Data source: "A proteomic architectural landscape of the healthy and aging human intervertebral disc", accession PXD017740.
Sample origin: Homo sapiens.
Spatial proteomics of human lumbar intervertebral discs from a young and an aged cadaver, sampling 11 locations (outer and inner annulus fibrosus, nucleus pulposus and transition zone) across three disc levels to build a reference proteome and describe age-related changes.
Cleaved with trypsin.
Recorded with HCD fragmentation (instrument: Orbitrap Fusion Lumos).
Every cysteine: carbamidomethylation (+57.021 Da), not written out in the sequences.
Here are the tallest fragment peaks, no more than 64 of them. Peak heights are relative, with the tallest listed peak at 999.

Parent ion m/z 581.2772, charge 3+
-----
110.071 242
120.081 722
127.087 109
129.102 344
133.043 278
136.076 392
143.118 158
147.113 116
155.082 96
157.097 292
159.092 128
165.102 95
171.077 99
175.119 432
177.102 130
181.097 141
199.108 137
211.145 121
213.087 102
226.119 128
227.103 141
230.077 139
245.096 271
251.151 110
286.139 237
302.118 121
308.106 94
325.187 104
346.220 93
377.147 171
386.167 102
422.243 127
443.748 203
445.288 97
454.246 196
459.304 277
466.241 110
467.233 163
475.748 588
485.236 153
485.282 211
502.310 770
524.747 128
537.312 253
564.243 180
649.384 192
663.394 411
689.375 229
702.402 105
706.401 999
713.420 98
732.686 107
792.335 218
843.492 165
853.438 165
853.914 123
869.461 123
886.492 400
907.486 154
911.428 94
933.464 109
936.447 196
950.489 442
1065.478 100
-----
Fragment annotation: 175.119 is y1; 346.220 is y2; 445.288 is y3; 502.310 is y4; 649.384 is y5; 706.401 is y6; 853.438 is y7; 950.489 is y8; 475.748 is y8^2+; 157.097 is b2; 485.236 is b5; 792.335 is b7; 165.102 is y2-NH3^2+; 485.282 is y4-NH3; 689.375 is y6-NH3; 886.492 is y8-CH4SO; 933.464 is y8-NH3; 443.748 is y8-CH4SO^2+; 129.102 is a2; 230.077 is internal ND; 245.096 is internal PM[+15.9949]; 302.118 is internal PM[+15.9949]G; 308.106 is internal FC; 377.147 is internal NDF; 386.167 is internal GVND; 120.081 is imm F; 133.043 is imm C(cam)
Leading candidate: VGVNDFCPM[+15.9949]GFGVK[+43.0058]R
Confidence: probable, 85%
Modifications: oxidation on M9 and carbamylation on K14
Formula: C75H116N22O22S2
Monoisotopic mass: 1740.8076 Da
Mass error: +1.2 ppm
Cleavages seen: 10 of 14
Protein: Biglycan (BGN, P21810)
Residues: 315-329
Observed mass: 1740.810 Da
Order taken from the database: V1-G2, V3-D5, F6-C7